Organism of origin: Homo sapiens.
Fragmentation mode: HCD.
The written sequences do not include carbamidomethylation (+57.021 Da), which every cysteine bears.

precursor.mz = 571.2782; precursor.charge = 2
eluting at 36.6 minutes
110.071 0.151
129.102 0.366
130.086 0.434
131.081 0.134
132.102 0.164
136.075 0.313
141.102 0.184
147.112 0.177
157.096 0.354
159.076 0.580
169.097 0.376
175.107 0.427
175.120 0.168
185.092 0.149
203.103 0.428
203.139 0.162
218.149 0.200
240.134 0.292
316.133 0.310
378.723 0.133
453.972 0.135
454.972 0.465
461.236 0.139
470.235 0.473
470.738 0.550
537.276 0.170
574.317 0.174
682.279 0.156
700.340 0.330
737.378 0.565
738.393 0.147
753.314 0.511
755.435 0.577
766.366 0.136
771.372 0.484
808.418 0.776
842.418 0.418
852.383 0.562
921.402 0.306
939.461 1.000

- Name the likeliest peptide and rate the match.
  #1 TTMAYIQDAK | very high, 99%

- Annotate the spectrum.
  y1 +K	147.112
y2 +A	218.149
y4 +QD	461.236
y5 +I	574.317
y6 +Y	737.378
y7 +A	808.418
y8 +M	939.461
y8^2	470.235
b2 +TT	203.103
y1-H2O	129.102
y1-NH3	130.086
b2-H2O	185.092
b3-H2O	316.133
a2	175.107
imm Y	136.075
y8^2 M+1	470.738

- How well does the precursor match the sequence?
  A theoretical m/z of 571.2815 puts the error at -5.8 ppm.

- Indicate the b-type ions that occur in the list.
  b2.

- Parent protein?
  Alpha-mannosidase 2 (MAN2A1, Q16706), residues 920 to 929.